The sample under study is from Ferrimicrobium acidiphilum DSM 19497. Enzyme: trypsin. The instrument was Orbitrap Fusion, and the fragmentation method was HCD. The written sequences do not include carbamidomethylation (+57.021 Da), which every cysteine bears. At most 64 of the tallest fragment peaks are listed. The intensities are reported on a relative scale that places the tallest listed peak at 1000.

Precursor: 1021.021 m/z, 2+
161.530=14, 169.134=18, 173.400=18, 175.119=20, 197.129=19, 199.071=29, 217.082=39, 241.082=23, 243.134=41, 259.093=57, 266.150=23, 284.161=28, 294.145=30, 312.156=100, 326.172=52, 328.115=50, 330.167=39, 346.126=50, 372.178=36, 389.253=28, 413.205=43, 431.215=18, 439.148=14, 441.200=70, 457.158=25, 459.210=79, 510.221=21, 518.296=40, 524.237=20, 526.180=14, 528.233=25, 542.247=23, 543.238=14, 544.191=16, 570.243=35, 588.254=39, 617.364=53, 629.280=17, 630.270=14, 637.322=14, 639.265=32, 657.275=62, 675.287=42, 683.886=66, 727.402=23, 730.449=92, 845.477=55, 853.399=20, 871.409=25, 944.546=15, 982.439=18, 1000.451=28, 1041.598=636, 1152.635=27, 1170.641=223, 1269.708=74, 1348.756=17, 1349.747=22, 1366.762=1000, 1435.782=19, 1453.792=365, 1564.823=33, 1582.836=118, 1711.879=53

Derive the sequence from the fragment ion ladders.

The precursor has m/z 1021.021 and charge 2+, which gives a neutral mass of 2040.027 Da.

y-ion ladder, read starting at the C-terminus, from H2O plus a proton (19.018):
y1 175.119: +156.101 = R
y3 389.253: +214.134 = a gap (could be L/I + T, in either order)
y4 518.296: +129.043 = E
y5 617.364: +99.068 = V
y6 730.449: +113.085 = L/I
y7 845.477: +115.028 = D
y8 944.546: +99.069 = V
y9 1041.598: +97.052 = P
y10 1170.641: +129.043 = E
y11 1269.708: +99.067 = V
y12 1366.762: +97.054 = P
y13 1453.792: +87.030 = S
y14 1582.836: +129.044 = E
y15 1711.879: +129.043 = E
Last y ion to whole peptide (MH+): 329.16 = an unread stretch

b ladder, starting at 1.007 for a proton, read from the N-terminus:
b2 217.082: +216.075 = a gap (could be D + T, or E + S, in either order)
b3 330.167: +113.085 = L/I
b4 459.210: +129.043 = E
b5 588.254: +129.044 = E
b6 675.287: +87.033 = S
b8 871.409: +196.122 = a gap (could be P + V, in either order)
b9 1000.451: +129.042 = E

Result: <216.075>LEESPVEPVDLVE<214.134>R, incomplete where a mass is shown. Any L could be I.

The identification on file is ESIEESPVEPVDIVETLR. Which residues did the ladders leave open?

Gap 216.075 -> ES (216.075)
Gap 214.134 -> TL (214.132)
Peptide mass: 2040.026 Da (calculated).

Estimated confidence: very strong, 99%
Assigned peaks: 175.119 = y(1), 389.253 = y(3), 518.296 = y(4), 617.364 = y(5), 730.449 = y(6), 845.477 = y(7), 944.546 = y(8), 1041.598 = y(9), 1170.641 = y(10), 1269.708 = y(11), 1366.762 = y(12), 683.886 = y(12)++, 1453.792 = y(13), 727.402 = y(13)++, 1582.836 = y(14), 1711.879 = y(15), 217.082 = b(2), 330.167 = b(3), 459.210 = b(4), 588.254 = b(5), 675.287 = b(6), 871.409 = b(8), 1000.451 = b(9), 1152.635 = y(10)-H2O, 1348.756 = y(12)-H2O, 1349.747 = y(12)-NH3, 1435.782 = y(13)-H2O, 1564.823 = y(14)-H2O, 199.071 = b(2)-H2O, 312.156 = b(3)-H2O, 441.200 = b(4)-H2O, 570.243 = b(5)-H2O, 657.275 = b(6)-H2O, 853.399 = b(8)-H2O, 982.439 = b(9)-H2O, 431.215 = a(4), 169.134 = int(PV-CO), 197.129 = int(PV), 241.082 = int(EE-H2O), 243.134 = int(IE), 259.093 = int(EE), 266.150 = int(SPV-H2O), 284.161 = int(SPV), 326.172 = int(PVE), 328.115 = int(EES-H2O), 346.126 = int(EES), 372.178 = int(IEE), 413.205 = int(ESPV), 637.322 = int(PVEPVD)